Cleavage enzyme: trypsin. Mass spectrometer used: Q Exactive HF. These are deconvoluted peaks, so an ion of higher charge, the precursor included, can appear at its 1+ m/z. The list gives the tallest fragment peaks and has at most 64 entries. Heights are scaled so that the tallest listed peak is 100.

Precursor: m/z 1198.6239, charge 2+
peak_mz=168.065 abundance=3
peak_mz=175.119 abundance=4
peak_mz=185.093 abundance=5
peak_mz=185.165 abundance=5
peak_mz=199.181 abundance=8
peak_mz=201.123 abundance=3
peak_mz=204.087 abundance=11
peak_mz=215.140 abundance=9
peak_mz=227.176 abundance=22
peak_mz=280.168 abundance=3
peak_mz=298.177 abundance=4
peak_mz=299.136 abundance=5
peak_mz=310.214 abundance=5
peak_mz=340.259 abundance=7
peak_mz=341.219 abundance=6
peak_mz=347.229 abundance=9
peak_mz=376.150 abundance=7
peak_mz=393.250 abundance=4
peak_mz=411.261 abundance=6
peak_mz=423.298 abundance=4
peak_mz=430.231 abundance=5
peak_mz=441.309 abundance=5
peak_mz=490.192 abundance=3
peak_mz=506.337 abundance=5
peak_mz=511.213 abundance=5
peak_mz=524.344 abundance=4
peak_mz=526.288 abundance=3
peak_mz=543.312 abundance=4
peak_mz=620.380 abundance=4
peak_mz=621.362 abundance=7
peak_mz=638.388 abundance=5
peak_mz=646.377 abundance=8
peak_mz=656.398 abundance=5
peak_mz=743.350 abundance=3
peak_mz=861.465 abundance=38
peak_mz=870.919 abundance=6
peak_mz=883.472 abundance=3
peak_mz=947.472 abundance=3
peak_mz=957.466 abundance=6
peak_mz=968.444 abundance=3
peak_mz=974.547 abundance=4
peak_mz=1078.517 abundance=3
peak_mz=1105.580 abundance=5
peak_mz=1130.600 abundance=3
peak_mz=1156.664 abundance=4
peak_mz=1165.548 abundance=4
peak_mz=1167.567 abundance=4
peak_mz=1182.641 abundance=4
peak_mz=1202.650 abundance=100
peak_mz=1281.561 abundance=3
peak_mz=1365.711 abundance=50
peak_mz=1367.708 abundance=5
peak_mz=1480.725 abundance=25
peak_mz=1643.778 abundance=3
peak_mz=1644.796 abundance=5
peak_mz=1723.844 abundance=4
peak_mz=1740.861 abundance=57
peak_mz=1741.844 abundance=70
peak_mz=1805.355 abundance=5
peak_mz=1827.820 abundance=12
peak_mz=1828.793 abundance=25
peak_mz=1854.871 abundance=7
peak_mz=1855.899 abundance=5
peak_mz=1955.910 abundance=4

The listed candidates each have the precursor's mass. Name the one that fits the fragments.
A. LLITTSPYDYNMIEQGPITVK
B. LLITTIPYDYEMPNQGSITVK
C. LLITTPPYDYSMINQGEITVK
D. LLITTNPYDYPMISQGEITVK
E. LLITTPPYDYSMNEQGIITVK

Option D, LLITTNPYDYPMISQGEITVK.

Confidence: firm
Fragment ions:
ion	m/z
a2	199.181
int IS	201.123
int IT	215.140
b2	227.176
b3	340.259
y3	347.229
int PYD	376.150
b4-H2O	423.298
int ITTN	430.231
b4	441.309
int NPYD	490.192
b5-H2O	524.344
b6-H2O	638.388
y6	646.377
b6	656.398
y8	861.465
y15²⁺	870.919
y9	974.547
y10	1105.580
y11	1202.650
y12	1365.711
y13	1480.725
y14	1643.778
y15-NH3	1723.844
y15	1740.861
y16	1854.871
y17	1955.910